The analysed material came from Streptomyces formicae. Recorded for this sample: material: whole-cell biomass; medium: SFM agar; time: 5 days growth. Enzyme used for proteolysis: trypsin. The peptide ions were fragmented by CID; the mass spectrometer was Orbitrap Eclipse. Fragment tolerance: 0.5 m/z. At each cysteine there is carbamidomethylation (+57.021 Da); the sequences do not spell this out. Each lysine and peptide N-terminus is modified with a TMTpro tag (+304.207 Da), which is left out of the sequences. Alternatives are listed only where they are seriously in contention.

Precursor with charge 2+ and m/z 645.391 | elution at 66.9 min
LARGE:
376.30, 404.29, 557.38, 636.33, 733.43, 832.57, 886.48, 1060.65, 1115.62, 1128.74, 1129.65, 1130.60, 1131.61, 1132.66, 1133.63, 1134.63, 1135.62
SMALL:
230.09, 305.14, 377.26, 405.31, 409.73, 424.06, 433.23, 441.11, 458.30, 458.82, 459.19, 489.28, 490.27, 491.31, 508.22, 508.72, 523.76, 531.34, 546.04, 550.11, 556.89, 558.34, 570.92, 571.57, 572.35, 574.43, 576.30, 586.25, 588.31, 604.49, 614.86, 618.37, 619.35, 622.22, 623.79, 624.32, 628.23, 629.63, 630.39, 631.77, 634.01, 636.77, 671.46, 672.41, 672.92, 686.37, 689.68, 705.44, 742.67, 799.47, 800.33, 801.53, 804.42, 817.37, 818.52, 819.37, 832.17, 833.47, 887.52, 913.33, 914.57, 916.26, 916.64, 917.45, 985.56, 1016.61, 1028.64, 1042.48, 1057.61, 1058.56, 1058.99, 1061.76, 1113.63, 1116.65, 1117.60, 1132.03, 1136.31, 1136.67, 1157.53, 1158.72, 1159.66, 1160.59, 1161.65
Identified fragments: 458.30 y4 | 557.38 y5 | 686.37 y6 | 799.47 y7 | 886.48 y8 | 404.29 b1 | 491.31 b2 | 604.49 b3 | 733.43 b4 | 832.57 b5 | 1028.64 b7 | 1115.62 b8 | 376.30 a1 | 705.44 a4 | 636.33 prec-H2O++ | 405.31 b1 isotope | 558.34 y5 isotope | 800.33 y7 isotope | 833.47 b5 isotope | 887.52 y8 isotope | 1116.65 b8 isotope
Proposed sequence: VSLEVPVSR
Probability correct: 99%
Close rivals: none
Modified residues: only the fixed ones
Molecular formula: C51[13C]7H101N13[15N]2O17
Share of listed intensity explained: 40%
Bond coverage: 7 of 8
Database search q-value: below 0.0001
Order not fixed by the main ion series: P6-V7